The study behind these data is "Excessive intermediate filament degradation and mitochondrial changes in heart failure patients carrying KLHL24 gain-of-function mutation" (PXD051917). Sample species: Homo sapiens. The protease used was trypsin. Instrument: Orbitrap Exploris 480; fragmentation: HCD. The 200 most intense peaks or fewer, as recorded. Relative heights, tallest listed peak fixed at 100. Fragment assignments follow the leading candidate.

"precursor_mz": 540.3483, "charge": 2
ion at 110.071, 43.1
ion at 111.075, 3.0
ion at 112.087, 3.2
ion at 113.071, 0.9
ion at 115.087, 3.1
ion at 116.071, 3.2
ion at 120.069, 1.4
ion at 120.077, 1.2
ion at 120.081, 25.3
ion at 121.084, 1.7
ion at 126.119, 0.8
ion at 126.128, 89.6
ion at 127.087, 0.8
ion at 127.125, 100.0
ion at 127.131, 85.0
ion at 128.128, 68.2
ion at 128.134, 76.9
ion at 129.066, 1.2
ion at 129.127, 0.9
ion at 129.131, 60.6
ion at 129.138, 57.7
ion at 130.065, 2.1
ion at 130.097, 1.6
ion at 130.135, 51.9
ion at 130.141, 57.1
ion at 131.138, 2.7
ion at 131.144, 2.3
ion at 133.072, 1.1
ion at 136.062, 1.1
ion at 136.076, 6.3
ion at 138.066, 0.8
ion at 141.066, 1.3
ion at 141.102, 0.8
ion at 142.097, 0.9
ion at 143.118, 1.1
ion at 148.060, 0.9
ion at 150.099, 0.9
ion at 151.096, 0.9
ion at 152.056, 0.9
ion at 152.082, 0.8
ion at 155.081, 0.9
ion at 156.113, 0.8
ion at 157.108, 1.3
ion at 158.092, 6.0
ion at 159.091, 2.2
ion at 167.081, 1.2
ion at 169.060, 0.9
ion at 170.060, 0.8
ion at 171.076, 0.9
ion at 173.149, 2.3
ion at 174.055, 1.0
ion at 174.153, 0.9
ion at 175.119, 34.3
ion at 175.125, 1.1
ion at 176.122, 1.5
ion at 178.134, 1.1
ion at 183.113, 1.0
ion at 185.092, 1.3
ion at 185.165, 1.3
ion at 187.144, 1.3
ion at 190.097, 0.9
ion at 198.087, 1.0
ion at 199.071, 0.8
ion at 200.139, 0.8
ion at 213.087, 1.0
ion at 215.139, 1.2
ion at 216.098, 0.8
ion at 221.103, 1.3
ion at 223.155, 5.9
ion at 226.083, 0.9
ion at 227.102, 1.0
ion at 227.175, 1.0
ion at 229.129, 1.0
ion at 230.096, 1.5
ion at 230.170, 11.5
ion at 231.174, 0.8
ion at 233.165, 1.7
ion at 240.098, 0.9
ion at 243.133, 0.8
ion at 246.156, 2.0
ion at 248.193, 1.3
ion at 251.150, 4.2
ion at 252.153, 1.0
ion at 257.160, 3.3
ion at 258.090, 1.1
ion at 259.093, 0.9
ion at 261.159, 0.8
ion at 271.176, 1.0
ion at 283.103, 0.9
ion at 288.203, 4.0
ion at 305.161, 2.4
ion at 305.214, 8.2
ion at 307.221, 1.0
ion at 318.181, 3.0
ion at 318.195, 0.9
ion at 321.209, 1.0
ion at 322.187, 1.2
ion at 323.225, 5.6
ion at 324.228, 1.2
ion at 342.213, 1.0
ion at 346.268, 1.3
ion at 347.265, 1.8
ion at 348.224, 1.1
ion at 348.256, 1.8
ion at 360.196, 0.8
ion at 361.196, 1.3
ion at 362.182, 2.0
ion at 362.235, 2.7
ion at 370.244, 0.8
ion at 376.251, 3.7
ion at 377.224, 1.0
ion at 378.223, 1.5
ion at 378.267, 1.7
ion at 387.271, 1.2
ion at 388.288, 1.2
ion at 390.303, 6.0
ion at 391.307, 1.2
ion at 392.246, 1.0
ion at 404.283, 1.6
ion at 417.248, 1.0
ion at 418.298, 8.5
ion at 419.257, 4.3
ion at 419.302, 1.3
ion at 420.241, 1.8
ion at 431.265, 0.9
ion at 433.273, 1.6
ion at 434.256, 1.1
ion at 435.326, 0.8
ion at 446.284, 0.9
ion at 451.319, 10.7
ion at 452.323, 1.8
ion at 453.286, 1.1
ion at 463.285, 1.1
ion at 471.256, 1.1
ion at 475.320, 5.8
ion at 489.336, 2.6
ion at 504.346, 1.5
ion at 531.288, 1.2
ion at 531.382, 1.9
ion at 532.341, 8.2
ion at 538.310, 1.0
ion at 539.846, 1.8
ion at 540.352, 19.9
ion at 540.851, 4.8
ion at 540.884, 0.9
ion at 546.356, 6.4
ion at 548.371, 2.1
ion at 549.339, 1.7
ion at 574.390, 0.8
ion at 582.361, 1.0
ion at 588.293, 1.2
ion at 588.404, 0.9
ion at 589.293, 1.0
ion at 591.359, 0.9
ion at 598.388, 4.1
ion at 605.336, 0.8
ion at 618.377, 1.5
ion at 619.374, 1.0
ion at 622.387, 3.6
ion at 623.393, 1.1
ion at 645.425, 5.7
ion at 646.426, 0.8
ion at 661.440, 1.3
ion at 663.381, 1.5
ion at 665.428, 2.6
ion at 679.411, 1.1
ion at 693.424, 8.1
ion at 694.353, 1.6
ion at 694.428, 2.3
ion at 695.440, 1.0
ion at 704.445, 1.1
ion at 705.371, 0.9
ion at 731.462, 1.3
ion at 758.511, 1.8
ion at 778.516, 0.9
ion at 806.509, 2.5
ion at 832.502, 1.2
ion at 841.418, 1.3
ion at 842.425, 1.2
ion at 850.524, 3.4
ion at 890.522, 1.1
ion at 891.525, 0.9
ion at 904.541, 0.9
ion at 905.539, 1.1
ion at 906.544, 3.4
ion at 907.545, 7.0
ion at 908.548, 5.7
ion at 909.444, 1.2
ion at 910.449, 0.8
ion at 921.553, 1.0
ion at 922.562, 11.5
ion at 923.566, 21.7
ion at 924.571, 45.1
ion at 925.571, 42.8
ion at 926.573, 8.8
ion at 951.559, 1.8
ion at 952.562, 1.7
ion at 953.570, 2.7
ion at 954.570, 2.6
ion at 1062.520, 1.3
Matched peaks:
112.087,Imm-R-NH3
120.081,Imm-F
121.084,Imm-F iso1
126.119,tag reporter
126.128,tag reporter
127.125,tag reporter
127.131,tag reporter
128.128,tag reporter
128.134,tag reporter
129.127,tag reporter
129.131,tag reporter
129.138,tag reporter
130.135,tag reporter
130.141,tag reporter
131.138,tag reporter
131.144,tag reporter
157.108,y1-H2O+
158.092,y1-NH3+
175.119,y1+
176.122,y1+ iso1
257.160,y2-NH3+
305.214,cleaved tag
318.181,internal-LGF
348.256,a1+
370.244,y3-NH3+
376.251,b1+
387.271,y3+
417.248,internal-GFLV
431.265,internal-LGFL
489.336,b2+
546.356,b3+
591.359,y5+
665.428,a4+
693.424,b4+
694.428,b4+ iso1
704.445,y6+
778.516,a5+
806.509,b5+
Leading candidate: (tmtpro)-ALGFLVR 90%
Calculated mass: 1078.6824 Da; Error: -0.3 ppm; Share of listed intensity explained: 62%; Species: Homo sapiens